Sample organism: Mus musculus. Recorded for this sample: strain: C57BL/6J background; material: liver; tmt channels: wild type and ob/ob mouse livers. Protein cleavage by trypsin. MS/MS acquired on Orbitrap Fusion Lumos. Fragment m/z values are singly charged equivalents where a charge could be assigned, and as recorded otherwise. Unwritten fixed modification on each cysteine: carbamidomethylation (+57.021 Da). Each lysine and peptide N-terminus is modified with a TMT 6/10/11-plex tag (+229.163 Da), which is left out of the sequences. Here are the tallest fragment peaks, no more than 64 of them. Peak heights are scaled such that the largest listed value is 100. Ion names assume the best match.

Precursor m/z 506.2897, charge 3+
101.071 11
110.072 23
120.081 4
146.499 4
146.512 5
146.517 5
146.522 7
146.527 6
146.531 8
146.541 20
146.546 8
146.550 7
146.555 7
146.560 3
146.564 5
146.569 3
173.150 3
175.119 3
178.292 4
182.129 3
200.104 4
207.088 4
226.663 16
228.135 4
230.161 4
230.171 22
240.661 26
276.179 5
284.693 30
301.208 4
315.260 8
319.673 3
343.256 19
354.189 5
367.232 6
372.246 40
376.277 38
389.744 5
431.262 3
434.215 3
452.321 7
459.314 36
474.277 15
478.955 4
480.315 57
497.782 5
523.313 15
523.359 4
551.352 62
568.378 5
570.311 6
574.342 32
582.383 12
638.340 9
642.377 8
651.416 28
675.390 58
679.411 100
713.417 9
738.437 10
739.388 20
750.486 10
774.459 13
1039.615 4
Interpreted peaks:
376.277: y1+
523.313: y2+
638.340: y3+
319.673: y3++
739.388: y4+
343.256: b1+
480.315: b2+
240.661: b2++
551.352: b3+
276.179: b3++
679.411: b4+
389.744: b5++
497.782: b7++
459.314: y2-CH4SO+
574.342: y3-CH4SO+
675.390: y4-CH4SO+
774.459: y5-CH4SO+
431.262: b6-H2O++
315.260: a1+
452.321: a2+
523.359: a3+
651.416: a4+
200.104: internal AQ
228.135: internal QV
101.071: immonium Q
110.072: immonium H
230.171: whole tag
Possible sequences:
* LHAQVTDM[Oxidation]K (99%)
PTMs: oxidation on M8; Molecular formula: C60[13C]8H115N15[15N]2O19S; Calculated mass: 1515.8485 Da; Precursor mass error: -0.8 ppm; Share of listed intensity explained: 67%; Bonds covered: 8 of 8; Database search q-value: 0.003; Protein match: Myosin-9 (Myh9, Q8VDD5); Residues whose order the peaks leave open: none